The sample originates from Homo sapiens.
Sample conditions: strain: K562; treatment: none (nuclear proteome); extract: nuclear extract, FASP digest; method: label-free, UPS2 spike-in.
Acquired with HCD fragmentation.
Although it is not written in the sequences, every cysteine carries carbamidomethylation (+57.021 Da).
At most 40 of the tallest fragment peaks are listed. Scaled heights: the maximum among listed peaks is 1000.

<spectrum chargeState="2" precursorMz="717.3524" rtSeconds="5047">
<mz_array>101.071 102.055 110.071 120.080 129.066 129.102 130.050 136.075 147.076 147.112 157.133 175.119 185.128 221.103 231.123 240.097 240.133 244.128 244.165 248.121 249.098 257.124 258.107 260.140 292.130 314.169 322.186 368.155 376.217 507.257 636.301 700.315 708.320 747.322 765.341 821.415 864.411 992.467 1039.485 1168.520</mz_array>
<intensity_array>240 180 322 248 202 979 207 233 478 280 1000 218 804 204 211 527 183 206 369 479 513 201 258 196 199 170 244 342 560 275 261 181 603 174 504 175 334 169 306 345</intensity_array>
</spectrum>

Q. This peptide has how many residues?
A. 12 residues long.

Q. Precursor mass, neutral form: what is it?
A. By the relation M = (m/z − 1.00728) × 2, M is 1432.690 Da.

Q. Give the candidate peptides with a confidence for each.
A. {"ALEQQVEEMKTQ": 0.99}

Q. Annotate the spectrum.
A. 101.07 imm(Q), 102.06 imm(E), 129.07 y1-H2O, 130.05 y1-NH3, 147.08 y1, 157.13 a2, 185.13 b2, 248.12 y2, 314.17 b3, 376.22 y3, 507.26 y4, 636.30 y5, 765.34 y6, 864.41 y7, 992.47 y8

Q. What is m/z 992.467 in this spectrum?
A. Assignment for m/z 992.467: y8, i.e. the last 8 residues (QVEEMKTQ), charge 1+.

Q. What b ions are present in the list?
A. b2 and b3.